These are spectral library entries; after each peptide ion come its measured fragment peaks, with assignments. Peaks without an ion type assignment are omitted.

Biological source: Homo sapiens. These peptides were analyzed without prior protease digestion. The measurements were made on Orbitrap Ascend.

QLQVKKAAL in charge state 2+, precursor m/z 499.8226
998.636 → 100 <p>
490.817 → 69 <p-H2O++>
353.183 → 22 <b3-NH3>
757.496 → 22 <y7>
214.155 → 21 <a2>
849.530 → 20 <b8-H2O>
867.543 → 15 <b8>
530.369 → 13 <y5>
629.437 → 10 <y6>
402.271 → 8 <y4>
224.140 → 8 <b2-H2O>
203.139 → 7 <y2>
242.150 → 6 <b2>
132.102 → 6 <y1>
225.124 → 5 <b2-NH3>
Conf.: 99%

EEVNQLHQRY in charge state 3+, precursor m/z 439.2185
958.478 → 100 <y7>
603.301 → 84 <y4>
716.385 → 56 <y5>
1057.555 → 50 <y8>
941.460 → 34 <y7-NH3>
827.424 → 33 <y6-NH3>
466.242 → 31 <y3>
241.082 → 14 <b2-H2O>
844.444 → 14 <y6>
243.109 → 12 <NQ internal>
1040.527 → 12 <y8-NH3>
201.124 → 10 <EV-CO internal>
338.183 → 8 <y2>
214.119 → 7 <VN internal>
1168.578 → 6 <y9-H2O>
231.098 → 6 <a2>
110.071 → 6 <imm H>
136.076 → 5 <imm Y>
342.178 → 4 <VNQ internal>
356.193 → 4 <NQL internal>
449.217 → 4 <y3-NH3>
259.093 → 3 <b2>
251.150 → 3 <LH internal>
229.119 → 3 <EV internal>
182.082 → 2 <y1>
586.272 → 2 <y4-NH3>
699.361 → 2 <y5-NH3>
353.190 → 2 <y8+++>
Conf.: 99%

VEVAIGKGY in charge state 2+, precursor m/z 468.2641
201.124 → 100 <a2>
371.228 → 98 <a4>
229.119 → 95 <b2>
707.407 → 63 <y7>
608.339 → 58 <y6>
424.219 → 55 <y4>
537.305 → 36 <y5>
136.076 → 31 <imm Y>
328.187 → 17 <b3>
367.197 → 16 <y3>
182.082 → 15 <y1>
370.247 → 9 <AIGK internal>
399.224 → 9 <b4>
299.208 → 8 <IGK internal>
Conf.: 99%